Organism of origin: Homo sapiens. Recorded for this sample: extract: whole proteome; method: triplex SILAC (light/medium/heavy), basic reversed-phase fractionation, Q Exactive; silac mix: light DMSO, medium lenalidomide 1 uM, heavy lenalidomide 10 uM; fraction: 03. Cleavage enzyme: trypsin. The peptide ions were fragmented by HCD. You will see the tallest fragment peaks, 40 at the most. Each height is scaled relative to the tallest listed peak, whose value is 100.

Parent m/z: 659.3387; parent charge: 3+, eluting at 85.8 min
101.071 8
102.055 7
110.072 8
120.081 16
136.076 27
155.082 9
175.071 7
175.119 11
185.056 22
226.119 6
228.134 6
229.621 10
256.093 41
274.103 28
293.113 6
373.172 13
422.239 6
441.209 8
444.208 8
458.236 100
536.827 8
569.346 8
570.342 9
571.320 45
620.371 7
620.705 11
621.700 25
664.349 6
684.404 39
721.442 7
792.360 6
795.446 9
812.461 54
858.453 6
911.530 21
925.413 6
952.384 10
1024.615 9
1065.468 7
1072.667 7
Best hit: DSAVASEYELVQLLPGER
Chance of being right: 0.99
Elemental formula: C86H138N22O31
Error: +2.2 ppm
Intensity explained: 77%
Backbone bonds with an ion: 10 of 17
Source protein: Ral guanine nucleotide dissociation stimulator-like 2 (RGL2, O15211)
Position in protein: 690-707
Taxon: Homo sapiens
Precursor neutral mass: 1974.994 Da
Residues the ladder does not order: D1-A3, S6-E9, P15-E17
Interpreted peaks: 175.119 y1 | 458.236 y4 | 229.621 y4^2+ | 571.320 y5 | 684.404 y6 | 812.461 y7 | 911.530 y8 | 1024.615 y9 | 274.103 b3 | 373.172 b4 | 444.208 b5 | 952.384 b9 | 1065.468 b10 | 441.209 y4-NH3 | 185.056 b2-H2O | 256.093 b3-H2O | 175.071 a2 | 155.082 internal PG | 228.134 internal VQ | 293.113 internal EY | 101.071 imm Q | 102.055 imm E | 136.076 imm Y